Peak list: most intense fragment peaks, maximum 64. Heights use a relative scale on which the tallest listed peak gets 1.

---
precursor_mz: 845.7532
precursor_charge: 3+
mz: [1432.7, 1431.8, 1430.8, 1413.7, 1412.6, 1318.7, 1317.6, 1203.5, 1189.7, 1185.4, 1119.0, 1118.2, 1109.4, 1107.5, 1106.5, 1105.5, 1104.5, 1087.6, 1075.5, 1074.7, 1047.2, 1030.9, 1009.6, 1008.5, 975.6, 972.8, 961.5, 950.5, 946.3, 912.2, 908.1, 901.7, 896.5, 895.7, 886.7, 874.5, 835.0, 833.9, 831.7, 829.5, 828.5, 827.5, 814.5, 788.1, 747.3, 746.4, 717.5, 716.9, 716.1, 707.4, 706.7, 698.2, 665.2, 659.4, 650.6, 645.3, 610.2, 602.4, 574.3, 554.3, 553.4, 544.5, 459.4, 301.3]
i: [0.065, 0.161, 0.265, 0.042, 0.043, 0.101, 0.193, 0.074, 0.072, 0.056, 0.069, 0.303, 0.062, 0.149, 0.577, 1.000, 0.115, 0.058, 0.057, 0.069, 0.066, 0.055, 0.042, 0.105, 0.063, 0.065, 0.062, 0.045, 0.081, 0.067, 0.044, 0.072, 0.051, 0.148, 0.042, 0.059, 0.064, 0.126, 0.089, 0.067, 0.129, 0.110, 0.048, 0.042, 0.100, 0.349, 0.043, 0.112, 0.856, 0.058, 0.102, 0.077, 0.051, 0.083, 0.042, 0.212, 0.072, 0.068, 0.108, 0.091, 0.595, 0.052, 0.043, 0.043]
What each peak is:
mz,ion
301.3,y3
574.3,y6
645.3,y7
1008.5,y10
1105.5,y11
553.4,y11^2
831.7,y16^2
1047.2,y20^2
874.5,b8
975.6,b9
1104.5,b10
1203.5,b11
1317.6,b12
659.4,b12^2
1430.8,b13
716.1,b13^2
946.3,b17^2
1074.7,b20^2
1118.2,b21^2
827.5,y9-H2O
828.5,y9-NH3
746.4,y8 or b7
895.7,y17^2 or b16^2
829.5,y9-NH3 M+1
1009.6,y10 M+1
1106.5,y11 M+1
1318.7,b12 M+1
Proposed peptides:
1) IELSSSEQTEVNLPYVTADASGPK: 0.99
Mods: none
Monoisotopic mass: 2534.2388 Da
Precursor mass error: -0.4 ppm
Intensity explained: 70%
Bonds covered: 12 of 23
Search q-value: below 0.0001
Observed mass: 2534.238 Da
Residues the ladder does not order: I1-S4, S5-Q8, Y15-T17, D19-A20, G22-K24

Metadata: Digestion enzyme: trypsin. The fragment scans are low resolution (about ±0.5 m/z).